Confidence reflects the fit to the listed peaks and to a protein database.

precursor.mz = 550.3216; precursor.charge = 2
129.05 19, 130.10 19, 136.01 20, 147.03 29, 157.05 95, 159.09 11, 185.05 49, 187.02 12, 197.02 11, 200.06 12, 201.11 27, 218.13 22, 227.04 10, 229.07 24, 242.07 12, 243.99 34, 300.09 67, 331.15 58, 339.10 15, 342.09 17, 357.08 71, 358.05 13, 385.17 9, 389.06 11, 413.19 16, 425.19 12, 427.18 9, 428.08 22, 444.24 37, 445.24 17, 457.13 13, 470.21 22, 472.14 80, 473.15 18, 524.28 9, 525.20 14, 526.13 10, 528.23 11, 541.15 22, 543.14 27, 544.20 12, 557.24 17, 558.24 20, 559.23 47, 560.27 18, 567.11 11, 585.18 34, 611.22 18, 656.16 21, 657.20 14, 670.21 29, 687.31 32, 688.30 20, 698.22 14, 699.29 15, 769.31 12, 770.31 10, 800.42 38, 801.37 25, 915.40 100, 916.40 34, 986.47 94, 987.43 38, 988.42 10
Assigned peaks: 147.03: y1, 218.13: y2, 331.15: y3, 444.24: y4, 559.23: y5, 687.31: y6, 800.42: y7, 915.40: y8, 986.47: y9, 185.05: b2, 300.09: b3, 413.19: b4, 656.16: b6, 769.31: b7, 129.05: y1-H2O, 200.06: y2-H2O, 427.18: y4-NH3, 524.28: b5-NH3, 157.05: a2, 385.17: a4, 560.27: y5 isotope, 801.37: y7 isotope, 916.40: y8 isotope, 987.43: y9 isotope
Sequences that fit:
#1 IADLQDILAK - 99%
Mods: none
Error: +0.2 ppm
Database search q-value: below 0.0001
Protein match: DNA gyrase subunit A (gyrA, Q10X34)
Protein positions: 455-464
Observed mass: 1098.629 Da
Stretches of unproven order: none

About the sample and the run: Sample: Trichodesmium erythraeum IMS101. Conditions of this sample: strain: IMS101. Proteins were proteolysed with trypsin. Mass spectrometer used: Orbitrap Fusion. The fragment scans are low resolution (about ±0.5 m/z).